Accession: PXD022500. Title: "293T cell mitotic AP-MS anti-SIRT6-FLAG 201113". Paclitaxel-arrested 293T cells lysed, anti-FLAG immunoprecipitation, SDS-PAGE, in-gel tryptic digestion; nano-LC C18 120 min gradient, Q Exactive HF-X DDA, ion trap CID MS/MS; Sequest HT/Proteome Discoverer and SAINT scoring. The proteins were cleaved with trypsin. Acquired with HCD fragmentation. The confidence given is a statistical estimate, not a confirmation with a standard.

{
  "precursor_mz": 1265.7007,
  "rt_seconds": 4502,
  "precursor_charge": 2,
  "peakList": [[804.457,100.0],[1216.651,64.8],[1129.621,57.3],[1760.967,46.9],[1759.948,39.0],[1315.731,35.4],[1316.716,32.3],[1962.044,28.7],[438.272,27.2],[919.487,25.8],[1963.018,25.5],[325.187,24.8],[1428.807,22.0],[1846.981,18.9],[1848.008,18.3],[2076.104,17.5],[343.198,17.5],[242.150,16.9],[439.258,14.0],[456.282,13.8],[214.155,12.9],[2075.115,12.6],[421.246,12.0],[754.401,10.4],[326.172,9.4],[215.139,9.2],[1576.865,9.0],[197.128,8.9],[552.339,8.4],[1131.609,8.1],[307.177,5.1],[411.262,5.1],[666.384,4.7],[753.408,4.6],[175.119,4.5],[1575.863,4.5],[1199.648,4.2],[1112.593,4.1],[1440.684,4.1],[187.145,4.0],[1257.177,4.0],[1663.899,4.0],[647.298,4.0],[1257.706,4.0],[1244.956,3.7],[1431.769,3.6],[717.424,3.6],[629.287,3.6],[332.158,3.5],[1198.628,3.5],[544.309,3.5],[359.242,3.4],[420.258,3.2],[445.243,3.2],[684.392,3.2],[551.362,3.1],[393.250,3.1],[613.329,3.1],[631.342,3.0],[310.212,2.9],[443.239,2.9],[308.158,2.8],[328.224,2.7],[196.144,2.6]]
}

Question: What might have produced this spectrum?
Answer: QITIIDSPSFIVSPLN[Deamidated]SSSALALR 99%

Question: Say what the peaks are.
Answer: 175.119 y1+ | 187.145 int(IT-CO) | 197.128 int(IT-H2O) | 214.155 a2+ | 215.139 int(IT) | 242.150 b2+ | 310.212 int(ITI-H2O) | 325.187 b3-H2O+ | 326.172 b3-NH3+ | 328.224 int(ITI) | 332.158 int(PSF) | 343.198 b3+ | 359.242 y3+ | 438.272 b4-H2O+ | 439.258 b4-NH3+ | 445.243 int(PSFI) | 456.282 b4+ | 544.309 int(PSFIV) | 551.362 b5-H2O+ | 552.339 b5-NH3+ | 631.342 int(PSFIVS) | 666.384 b6-H2O+ | 684.392 b6+ | 717.424 y7+ | 753.408 b7-H2O+ | 754.401 b7-NH3+ | 804.457 y8+ | 919.487 y9+ | 1112.593 y11-NH3+ | 1129.621 y11+ | 1198.628 b11-NH3+ | 1216.651 y12+ | 1257.177 parent-NH3++ | 1315.731 y13+ | 1428.807 y14+ | 1575.863 y15+ | 1759.948 y17+ | 1846.981 y18+ | 2075.115 y20+ | 2076.104 y20+ iso1

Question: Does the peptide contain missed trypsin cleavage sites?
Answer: No.